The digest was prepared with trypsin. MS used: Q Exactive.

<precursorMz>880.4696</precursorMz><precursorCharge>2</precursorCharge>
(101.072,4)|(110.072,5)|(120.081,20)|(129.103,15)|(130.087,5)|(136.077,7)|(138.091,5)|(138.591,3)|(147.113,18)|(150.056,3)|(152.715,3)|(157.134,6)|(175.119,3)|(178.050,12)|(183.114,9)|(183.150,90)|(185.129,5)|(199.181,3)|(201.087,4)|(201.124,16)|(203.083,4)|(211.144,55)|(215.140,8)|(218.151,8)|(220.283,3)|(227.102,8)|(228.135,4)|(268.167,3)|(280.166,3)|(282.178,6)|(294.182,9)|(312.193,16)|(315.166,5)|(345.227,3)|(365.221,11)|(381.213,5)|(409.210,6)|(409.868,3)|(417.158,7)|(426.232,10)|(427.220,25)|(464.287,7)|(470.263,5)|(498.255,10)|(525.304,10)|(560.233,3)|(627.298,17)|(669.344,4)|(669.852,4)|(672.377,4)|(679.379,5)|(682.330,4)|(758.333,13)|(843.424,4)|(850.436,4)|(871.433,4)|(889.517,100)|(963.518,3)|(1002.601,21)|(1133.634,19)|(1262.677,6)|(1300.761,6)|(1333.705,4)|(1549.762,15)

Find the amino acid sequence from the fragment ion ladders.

Charge 2+ and m/z 880.4696 put the neutral mass of the precursor at 1758.925 Da.

Here is the y series, read from the C-terminus and starting from water plus a proton (19.018):
y1 147.113: +128.095 = K
y2 218.151: +71.038 = A
y3 365.221: +147.070 = F
y4 464.287: +99.066 = V
y6 679.379: +215.092 = a gap that fits N + T, or Q + S (order open)
y8 889.517: +210.138 = a gap that fits L/I + P (order open)
y9 1002.601: +113.084 = L/I
y10 1133.634: +131.033 = M
y11 1262.677: +129.043 = E
y12 1333.705: +71.028 = A
From the last y ion up to MH+: 426.23 = a stretch that the mass alone does not identify

b series (read from the N-terminus; start 1.007, a proton):
b2 211.144: +210.137 = a gap that fits L/I + P (order open)
b3 312.193: +101.049 = T
b4 427.220: +115.027 = D
b5 498.255: +71.035 = A
b6 627.298: +129.043 = E
b7 758.333: +131.035 = M
b8 871.433: +113.100 = L/I

So far the sequence reads [210.137 Da]TDAEML[210.138 Da][215.092 Da]VFAK, with masses in place of the unread parts. L is written for L/I.

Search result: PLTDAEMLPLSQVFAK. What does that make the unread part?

The gap of 210.137 is PL, calculated 210.137.
The gap of 210.138 is PL, calculated 210.137.
The gap of 215.092 is SQ, calculated 215.091.
Calculated mass 1758.923 Da; observed 1758.925 Da.

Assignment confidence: near certain
Peak labels: 101.07 = Q immonium; 120.08 = F immonium; 129.10 = y1-H2O; 130.09 = y1-NH3; 147.11 = y1; 183.15 = a2; 201.09 = internal AE; 201.12 = y2-NH3; 211.14 = b2; 215.14 = internal LT; 218.15 = y2; 228.14 = internal QV; 294.18 = b3-H2O; 312.19 = b3; 315.17 = internal SQV; 365.22 = y3; 409.21 = b4-H2O; 426.23 = internal PLSQ; 427.22 = b4; 464.29 = y4; 470.26 = a5; 498.26 = b5; 525.30 = internal PLSQV; 627.30 = b6; 672.38 = internal PLSQVF; 679.38 = y6; 758.33 = b7; 843.42 = a8; 871.43 = b8; 889.52 = y8; 1002.60 = y9; 1133.63 = y10; 1262.68 = y11; 1333.71 = y12